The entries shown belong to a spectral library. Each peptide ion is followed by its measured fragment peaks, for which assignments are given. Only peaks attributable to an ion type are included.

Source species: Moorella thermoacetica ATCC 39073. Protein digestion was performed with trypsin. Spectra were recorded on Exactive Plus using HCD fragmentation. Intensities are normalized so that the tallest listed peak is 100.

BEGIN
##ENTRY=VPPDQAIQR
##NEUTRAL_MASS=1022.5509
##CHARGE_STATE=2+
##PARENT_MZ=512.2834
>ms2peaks
72.082: 14 imm. V; 84.045: 4 imm. Q-NH3; 86.097: 13 imm. L/I;
88.040: 1 imm. D; 101.071: 2 imm. Q; 112.087: 2 imm. R-NH3;
158.092: 1 y(1)-NH3; 169.134: 31 a(2); 175.119: 10 y(1);
185.092: 1 internal PD-CO; 195.113: 1 internal PP; 197.129: 18 b(2);
213.087: 4 internal PD; 286.151: 1 y(2)-NH3; 303.178: 3 y(2);
310.141: 2 internal PPD; 341.146: 2 internal PDQ; 412.186: 1 internal PDQA;
414.223: 21 y(7)^2; 416.261: 2 y(3); 454.236: 1 y(8)-NH3^2;
462.749: 100 y(8)^2; 487.300: 4 y(4); 525.266: 1 internal PDQAI;
598.333: 1 y(5)-NH3; 615.359: 14 y(5); 730.384: 7 y(6);
810.415: 1 y(7)-NH3; 827.438: 58 y(7); 924.491: 2 y(8)
END
Confidence: very high

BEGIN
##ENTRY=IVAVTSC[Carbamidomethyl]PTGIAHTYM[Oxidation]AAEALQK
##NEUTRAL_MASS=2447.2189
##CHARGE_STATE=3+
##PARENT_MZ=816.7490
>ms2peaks
171.113: 19 internal VA; 173.129: 7 internal VT-CO; 183.113: 7 internal VT-H2O;
185.165: 100 a(2); 201.124: 11 internal VT; 213.160: 88 b(2);
242.149: 9 internal LQ; 257.160: 11 y(2)-H2O; 258.144: 17 y(2)-NH3;
272.163: 12 internal AVT; 275.171: 16 y(2); 284.197: 75 b(3);
388.255: 12 y(3); 459.294: 15 y(4); 730.418: 7 y(7);
827.438: 12 y(16)-CH4SO^2; 850.427: 8 y(16)-H2O^2; 859.430: 41 y(16)^2;
939.444: 12 y(17)^2; 982.960: 13 y(18)^2; 1001.489: 20 y(19)-CH4SO^2;
1033.490: 35 y(19)^2; 1077.558: 9 y(10)-CH4SO; 1083.024: 10 y(20)^2;
1086.546: 12 y(21)-CH4SO^2; 1118.538: 21 y(21)^2; 1141.552: 9 y(10);
1278.619: 14 y(11); 1285.645: 10 y(12)-CH4SO; 1349.650: 17 y(12);
1717.851: 9 y(16)
END
Confidence: very high

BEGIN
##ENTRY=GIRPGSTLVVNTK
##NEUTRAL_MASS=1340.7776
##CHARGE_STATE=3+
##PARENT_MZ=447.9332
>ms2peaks
129.102: 48 y(1)-H2O; 130.087: 14 y(1)-NH3; 143.118: 31 a(2);
147.113: 28 y(1); 230.150: 13 y(2)-H2O; 232.140: 20 b(5)-H2O^2;
248.160: 40 y(2); 313.186: 17 internal VVN; 315.166: 12 internal VNT;
327.214: 26 b(3); 345.177: 19 y(3)-NH3; 362.203: 52 y(3);
461.272: 89 y(4); 481.293: 14 b(5); 550.311: 20 b(6)-H2O;
560.341: 100 y(5); 568.322: 18 b(6); 641.374: 36 a(7);
651.357: 45 b(7)-H2O; 669.367: 68 b(7); 673.425: 19 y(6);
754.458: 22 a(8); 782.456: 29 b(8)
END
Confidence: very high

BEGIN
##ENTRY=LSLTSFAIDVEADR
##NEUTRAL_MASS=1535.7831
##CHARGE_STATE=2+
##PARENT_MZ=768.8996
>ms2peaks
120.080: 48 imm. F; 171.075: 9 internal TS-H2O; 173.128: 38 a(2);
175.118: 67 y(1); 183.112: 13 b(2)-H2O; 187.143: 12 internal LT-CO;
189.086: 9 internal TS; 197.127: 15 internal LT-H2O; 201.122: 53 b(2);
215.138: 22 internal LT; 229.116: 10 internal ID; 284.159: 29 internal SLT-H2O;
296.195: 33 b(3)-H2O; 302.169: 12 internal SLT; 361.181: 17 y(3);
415.252: 11 b(4); 490.217: 15 y(4); 589.291: 59 y(5);
704.316: 64 y(6); 817.400: 65 y(7); 888.437: 100 y(8);
1035.504: 69 y(9); 1122.535: 82 y(10); 1223.582: 65 y(11);
1336.667: 12 y(12)
END
Confidence: very high

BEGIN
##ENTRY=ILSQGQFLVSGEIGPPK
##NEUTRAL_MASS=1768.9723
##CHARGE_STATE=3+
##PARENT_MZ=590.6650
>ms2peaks
127.087: 6 internal GP-CO; 129.102: 26 y(1)-H2O; 130.086: 6 y(1)-NH3;
147.112: 9 y(1); 155.081: 8 internal GP; 171.112: 7 y(3)^2;
173.128: 9 internal LS-CO; 186.087: 8 internal QG; 187.107: 6 internal VS;
199.181: 21 a(2); 201.123: 5 internal LS; 216.098: 9 internal SQ;
227.175: 14 b(2); 244.165: 15 y(2); 274.102: 8 internal SGE;
323.208: 6 y(3)-H2O; 333.154: 6 internal GQF; 341.218: 65 y(3);
398.239: 57 y(4); 401.177: 6 internal SQGQ; 511.324: 27 y(5);
610.319: 5 b(6)-NH3; 627.348: 18 b(6); 640.368: 6 y(6);
697.386: 36 y(7); 746.420: 6 a(7); 756.401: 13 b(7)-H2O;
757.391: 10 b(7)-NH3; 774.413: 27 b(7); 784.417: 100 y(8);
883.486: 51 y(9); 887.496: 7 b(8); 996.569: 8 y(10)
END
Confidence: very high

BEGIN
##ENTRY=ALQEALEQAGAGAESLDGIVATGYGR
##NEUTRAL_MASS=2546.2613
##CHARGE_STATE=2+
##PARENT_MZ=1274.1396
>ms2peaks
175.119: 8 y(1); 185.128: 5 b(2); 232.140: 16 y(2);
242.150: 5 internal LQ; 243.133: 4 internal LE; 258.108: 13 internal QE;
311.135: 4 internal QEA-H2O; 313.186: 9 b(3); 329.145: 16 internal QEA;
371.191: 5 internal LQE; 385.206: 7 internal DGIV; 395.203: 7 y(3);
424.217: 5 b(4)-H2O; 425.202: 9 b(4)-NH3; 442.229: 19 b(4);
452.224: 26 y(4); 485.271: 5 a(5); 495.255: 6 b(5)-H2O;
496.240: 11 b(5)-NH3; 513.266: 26 b(5); 553.270: 30 y(5);
624.308: 46 y(6); 626.352: 18 b(6); 723.377: 24 y(7);
755.394: 15 b(7); 836.462: 5 y(8); 883.450: 11 b(8);
893.482: 100 y(9); 936.470: 5 b(9)-H2O; 954.490: 18 b(9);
990.506: 4 y(10)-H2O; 1008.509: 46 y(10); 1011.512: 7 b(10);
1082.541: 5 b(11); 1121.591: 12 y(11); 1208.627: 25 y(12);
1337.669: 18 y(13); 1408.706: 12 y(14); 1465.726: 49 y(15);
1536.764: 19 y(16); 1593.785: 61 y(17); 1664.823: 33 y(18);
1775.852: 14 y(19)-NH3; 1792.881: 15 y(19); 1903.910: 4 y(20)-H2O;
1921.925: 15 y(20); 2106.058: 4 y(22)
END
Confidence: very high